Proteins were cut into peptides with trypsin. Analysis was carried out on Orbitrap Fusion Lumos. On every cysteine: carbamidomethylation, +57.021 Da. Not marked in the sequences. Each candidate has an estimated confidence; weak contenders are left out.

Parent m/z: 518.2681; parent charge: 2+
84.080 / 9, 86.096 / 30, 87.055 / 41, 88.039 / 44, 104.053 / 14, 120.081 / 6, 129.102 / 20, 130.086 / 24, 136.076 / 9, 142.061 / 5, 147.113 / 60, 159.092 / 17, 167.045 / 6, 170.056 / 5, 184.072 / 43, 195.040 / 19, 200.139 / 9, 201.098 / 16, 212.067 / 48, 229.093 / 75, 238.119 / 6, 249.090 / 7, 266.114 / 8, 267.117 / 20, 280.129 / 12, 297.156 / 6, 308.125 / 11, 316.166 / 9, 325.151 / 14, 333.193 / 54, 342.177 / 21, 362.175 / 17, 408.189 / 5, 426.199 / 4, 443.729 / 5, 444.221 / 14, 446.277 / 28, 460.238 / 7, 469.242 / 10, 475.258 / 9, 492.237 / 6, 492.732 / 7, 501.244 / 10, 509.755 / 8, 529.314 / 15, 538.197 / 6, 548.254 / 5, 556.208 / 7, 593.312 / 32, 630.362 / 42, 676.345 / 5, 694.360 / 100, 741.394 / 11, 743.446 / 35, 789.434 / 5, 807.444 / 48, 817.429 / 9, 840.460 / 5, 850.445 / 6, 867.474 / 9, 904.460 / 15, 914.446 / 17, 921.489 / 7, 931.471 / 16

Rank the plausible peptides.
{"NNLTM(+15.99)LWK": "99%"}

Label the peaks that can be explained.
immonium K-NH3 = 84.080, immonium L/I = 86.096, a1 = 87.055, immonium M = 104.053, y1-H2O = 129.102, y1-NH3 = 130.086, y1 = 147.113, immonium W = 159.092, a2 = 201.098, b2-NH3 = 212.067, b2 = 229.093, internal-TM(+15.99) = 249.090, y4++ = 297.156, y2-NH3 = 316.166, b3-NH3 = 325.151, y2 = 333.193, b3 = 342.177, internal-LTM(+15.99) = 362.175, b4-NH3 = 426.199, y3 = 446.277, internal-LTM(+15.99)L = 475.258, precursor-NH3++ = 509.755, y4-CH4SO = 529.314, internal-TM(+15.99)LW = 548.254, y4 = 593.312, y5-CH4SO = 630.362, y5-H2O = 676.345, y5 = 694.360, y6-CH4SO = 743.446, y6-H2O = 789.434, y6 = 807.444, y7-NH3 = 904.460, y7 = 921.489

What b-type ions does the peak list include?
b2 and b3.

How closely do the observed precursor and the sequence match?
The error is -0.2 ppm relative to the theoretical m/z of 518.2682.

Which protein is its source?
Glycosyl transferase family 2 (CTM58_04145, A0A2M8TTX2), residues 239 to 246 (shared; other genes: 12).